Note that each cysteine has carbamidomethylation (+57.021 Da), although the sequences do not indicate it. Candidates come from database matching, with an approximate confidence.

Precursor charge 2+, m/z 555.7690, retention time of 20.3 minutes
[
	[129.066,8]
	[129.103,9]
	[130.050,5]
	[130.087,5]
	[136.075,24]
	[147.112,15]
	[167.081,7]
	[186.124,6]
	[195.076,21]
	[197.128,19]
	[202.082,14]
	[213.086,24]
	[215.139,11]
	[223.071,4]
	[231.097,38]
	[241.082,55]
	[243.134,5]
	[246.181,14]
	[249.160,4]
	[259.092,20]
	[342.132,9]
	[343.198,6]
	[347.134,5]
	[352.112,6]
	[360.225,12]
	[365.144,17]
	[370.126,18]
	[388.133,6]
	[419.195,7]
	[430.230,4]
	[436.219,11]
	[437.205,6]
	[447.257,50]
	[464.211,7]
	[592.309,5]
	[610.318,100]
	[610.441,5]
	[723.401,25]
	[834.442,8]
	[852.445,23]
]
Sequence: EEEIYSNVK
Assignment confidence: secure
Modified residues: none; Molecular formula: C48H75N11O19; Matched intensity: 78%; Precursor neutral mass: 1109.523 Da; Order not fixed by the main ion series: none
Fragment matches:
  147.11 y1
  246.18 y2
  360.23 y3
  447.26 y4
  610.32 y5
  723.40 y6
  852.45 y7
  259.09 b2
  388.13 b3
  129.10 y1-H2O
  130.09 y1-NH3
  343.20 y3-NH3
  430.23 y4-NH3
  592.31 y5-H2O
  834.44 y7-H2O
  241.08 b2-H2O
  370.13 b3-H2O
  231.10 a2
  202.08 int(SN)
  215.14 int(EI-CO)
  243.13 int(EI)
  347.13 int(YSN-H2O)
  365.14 int(YSN)
  464.21 int(YSNV)
  136.08 imm. Y

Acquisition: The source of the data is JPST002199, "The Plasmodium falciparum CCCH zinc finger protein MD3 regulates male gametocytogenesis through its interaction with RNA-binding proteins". Recorded for this sample: organism: Plasmodium falciparum. Cleavage enzyme: trypsin. Precursor fragmentation: HCD.